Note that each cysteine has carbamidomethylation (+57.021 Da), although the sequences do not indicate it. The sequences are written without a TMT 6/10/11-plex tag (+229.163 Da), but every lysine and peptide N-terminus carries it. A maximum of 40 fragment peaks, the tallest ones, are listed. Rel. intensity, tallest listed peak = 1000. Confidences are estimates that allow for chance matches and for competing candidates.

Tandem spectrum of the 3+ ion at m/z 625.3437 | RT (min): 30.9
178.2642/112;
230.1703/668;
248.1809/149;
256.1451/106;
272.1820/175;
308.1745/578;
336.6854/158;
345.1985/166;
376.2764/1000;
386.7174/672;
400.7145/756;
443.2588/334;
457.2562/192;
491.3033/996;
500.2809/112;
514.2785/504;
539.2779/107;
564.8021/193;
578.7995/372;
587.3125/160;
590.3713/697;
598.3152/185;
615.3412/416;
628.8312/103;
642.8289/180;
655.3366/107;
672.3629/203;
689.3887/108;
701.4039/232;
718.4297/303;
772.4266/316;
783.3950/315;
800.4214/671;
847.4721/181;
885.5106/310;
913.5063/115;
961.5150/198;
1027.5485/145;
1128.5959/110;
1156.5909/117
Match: RGGDGQINEQVDK
Confidence: near certain
Calculated mass: 1873.0059 Da
Precursor error: +1.8 ppm
Intensity explained: 80%
Order not shown by the fragments: R1-D4
Labelled peaks: 376.2764 -> y(1) | 491.3033 -> y(2) | 590.3713 -> y(3) | 718.4297 -> y(4) | 847.4721 -> y(5) | 961.5150 -> y(6) | 615.3412 -> b(4) | 308.1745 -> b(4)++ | 672.3629 -> b(5) | 336.6854 -> b(5)++ | 800.4214 -> b(6) | 400.7145 -> b(6)++ | 913.5063 -> b(7) | 457.2562 -> b(7)++ | 1027.5485 -> b(8) | 514.2785 -> b(8)++ | 1156.5909 -> b(9) | 578.7995 -> b(9)++ | 642.8289 -> b(10)++ | 701.4039 -> y(4)-NH3 | 598.3152 -> b(4)-NH3 | 655.3366 -> b(5)-NH3 | 783.3950 -> b(6)-NH3 | 772.4266 -> a(6) | 885.5106 -> a(7) | 1128.5959 -> a(9) | 230.1703 -> tag ion

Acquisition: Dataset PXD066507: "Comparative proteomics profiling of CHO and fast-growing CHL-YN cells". Species sampled: Cricetulus griseus. Sample details: tmt channels: CHO-K1-IgG cells, CHL-YN-IgG cells, lung tissue (triplicates); fraction: 12. Digestion: trypsin. Spectra from Orbitrap Fusion Lumos, fragmentation method HCD.